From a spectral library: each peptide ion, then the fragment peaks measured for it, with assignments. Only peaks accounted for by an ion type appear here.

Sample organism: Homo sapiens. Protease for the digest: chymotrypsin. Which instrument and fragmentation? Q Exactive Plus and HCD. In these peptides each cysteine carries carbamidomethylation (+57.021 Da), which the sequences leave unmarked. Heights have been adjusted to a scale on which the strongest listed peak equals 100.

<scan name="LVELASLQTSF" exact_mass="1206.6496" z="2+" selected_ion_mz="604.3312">
<msms>
<p productMz="101.071" i="13" label="immonium Q"/>
<p productMz="120.081" i="72" label="immonium F"/>
<p productMz="161.092" i="14" label="int. TS-CO"/>
<p productMz="166.086" i="98" label="y(1)"/>
<p productMz="171.076" i="5" label="int. TS-H2O"/>
<p productMz="185.164" i="100" label="a(2)"/>
<p productMz="189.086" i="33" label="int. TS"/>
<p productMz="201.123" i="53" label="int. SL"/>
<p productMz="212.103" i="10" label="int. QT-H2O"/>
<p productMz="213.159" i="66" label="b(2)"/>
<p productMz="215.138" i="5" label="int. EL-CO"/>
<p productMz="229.118" i="74" label="int. VE"/>
<p productMz="230.112" i="13" label="int. QT"/>
<p productMz="235.107" i="7" label="y(2)-H2O"/>
<p productMz="242.150" i="13" label="int. LQ"/>
<p productMz="243.134" i="6" label="int. EL"/>
<p productMz="253.118" i="60" label="y(2)"/>
<p productMz="314.170" i="10" label="int. ELA"/>
<p productMz="329.182" i="10" label="int. SLQ"/>
<p productMz="342.201" i="48" label="b(3)"/>
<p productMz="354.166" i="12" label="y(3)"/>
<p productMz="413.237" i="11" label="int. VELA"/>
<p productMz="430.229" i="5" label="int. SLQT"/>
<p productMz="455.284" i="11" label="b(4)"/>
<p productMz="464.210" i="14" label="y(4)-H2O"/>
<p productMz="526.320" i="9" label="b(5)"/>
<p productMz="595.344" i="15" label="b(6)-H2O"/>
<p productMz="613.352" i="11" label="b(6)"/>
<p productMz="664.322" i="6" label="y(6)-H2O"/>
<p productMz="682.339" i="9" label="y(6)"/>
<p productMz="708.421" i="7" label="b(7)-H2O"/>
</msms>
</scan>
Estimated probability: 99%

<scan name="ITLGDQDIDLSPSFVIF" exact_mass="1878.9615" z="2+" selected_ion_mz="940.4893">
<msms>
<p productMz="120.081" i="100" label="immonium F"/>
<p productMz="166.086" i="13" label="y(1)"/>
<p productMz="197.128" i="8" label="b(2)-H2O"/>
<p productMz="215.139" i="8" label="b(2)"/>
<p productMz="279.169" i="35" label="y(2)"/>
<p productMz="314.149" i="26" label="int. PSF-H2O"/>
<p productMz="332.160" i="19" label="int. PSF"/>
<p productMz="431.230" i="23" label="int. PSFV"/>
<p productMz="544.313" i="9" label="int. PSFVI"/>
<p productMz="709.390" i="7" label="y(6)"/>
<p productMz="743.357" i="11" label="b(7)"/>
<p productMz="856.435" i="14" label="b(8)"/>
<p productMz="971.466" i="18" label="b(9)"/>
<p productMz="1067.519" i="6" label="b(10)-NH3"/>
<p productMz="1084.551" i="15" label="b(10)"/>
<p productMz="1153.579" i="24" label="b(11)-H2O"/>
<p productMz="1154.563" i="14" label="b(11)-NH3"/>
<p productMz="1171.583" i="17" label="b(11)"/>
<p productMz="1337.645" i="12" label="b(13)-H2O"/>
</msms>
</scan>
Estimated probability: 99%